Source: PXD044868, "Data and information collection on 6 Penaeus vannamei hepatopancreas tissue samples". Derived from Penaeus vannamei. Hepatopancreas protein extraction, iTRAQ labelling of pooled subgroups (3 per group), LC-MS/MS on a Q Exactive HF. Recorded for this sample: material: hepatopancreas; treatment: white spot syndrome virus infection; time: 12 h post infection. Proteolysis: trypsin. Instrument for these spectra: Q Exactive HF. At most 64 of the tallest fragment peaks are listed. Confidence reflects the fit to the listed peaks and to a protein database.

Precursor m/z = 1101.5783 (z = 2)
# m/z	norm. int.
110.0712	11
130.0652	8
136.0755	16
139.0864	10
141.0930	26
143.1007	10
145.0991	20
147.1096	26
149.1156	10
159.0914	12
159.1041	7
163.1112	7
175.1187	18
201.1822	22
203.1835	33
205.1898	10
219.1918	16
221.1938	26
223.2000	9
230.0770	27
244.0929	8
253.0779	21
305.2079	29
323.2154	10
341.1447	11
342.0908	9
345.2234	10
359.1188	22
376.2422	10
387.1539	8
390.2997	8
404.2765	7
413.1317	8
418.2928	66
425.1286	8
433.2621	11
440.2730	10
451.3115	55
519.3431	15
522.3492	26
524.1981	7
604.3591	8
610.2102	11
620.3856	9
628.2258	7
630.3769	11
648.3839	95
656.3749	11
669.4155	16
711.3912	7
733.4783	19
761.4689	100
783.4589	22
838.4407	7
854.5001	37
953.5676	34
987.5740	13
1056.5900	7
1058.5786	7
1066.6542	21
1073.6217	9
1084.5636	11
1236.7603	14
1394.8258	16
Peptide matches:
- DNEAGGTYGTGLIVANFAK[iTRAQ8plex] [almost certain, 99%]
Monoisotopic mass: 2201.1271 Da
Matched intensity: 28%
Backbone bonds with an ion: 11 of 18
Source protein: Chitin-binding type-4 domain-containing protein (C7M84_002279, A0A3R7QUR6)
Location: 32-50
Order not fixed by the main ion series: D1-N2, A4-Y8, G9-T10, G11-L12
Matched peaks:
m/z 136.0755: Imm-Y
m/z 230.0770: b2
m/z 342.0908: b3-NH3
m/z 359.1188: b3
m/z 413.1317: b4-NH3
m/z 451.3115: y1
m/z 522.3492: y2
m/z 628.2258: b7-NH3
m/z 669.4155: y3
m/z 783.4589: y4
m/z 854.5001: y5
m/z 953.5676: y6
m/z 1066.6542: y7
m/z 1236.7603: y9
m/z 1394.8258: y11